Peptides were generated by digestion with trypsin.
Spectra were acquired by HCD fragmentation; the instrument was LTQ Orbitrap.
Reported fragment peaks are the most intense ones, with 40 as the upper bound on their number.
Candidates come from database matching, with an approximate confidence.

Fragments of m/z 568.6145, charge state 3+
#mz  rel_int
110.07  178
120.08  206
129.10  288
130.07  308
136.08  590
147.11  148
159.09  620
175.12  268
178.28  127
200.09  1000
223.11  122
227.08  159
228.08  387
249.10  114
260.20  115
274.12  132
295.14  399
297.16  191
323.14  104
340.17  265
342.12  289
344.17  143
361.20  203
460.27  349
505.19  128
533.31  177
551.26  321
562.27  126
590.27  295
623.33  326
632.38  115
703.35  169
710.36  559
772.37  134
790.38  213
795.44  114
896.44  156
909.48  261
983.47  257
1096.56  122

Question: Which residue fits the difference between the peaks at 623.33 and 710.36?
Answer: Spacing 87.03 -> serine (S), residue mass 87.03.

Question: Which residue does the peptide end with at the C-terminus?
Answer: The residue is arginine (R).

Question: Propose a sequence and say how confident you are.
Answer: EGGVQHISWSYVWR
Posterior probability: 0.99

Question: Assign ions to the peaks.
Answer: 110.07: imm. H; 136.08: imm. Y; 159.09: imm. W; 175.12: y1; 274.12: int SW; 344.17: y2-NH3; 361.20: y2; 460.27: y3; 590.27: b6-H2O; 623.33: y4; 703.35: b7-H2O; 710.36: y5; 790.38: b8-H2O; 896.44: y6; 983.47: y7; 1096.56: y8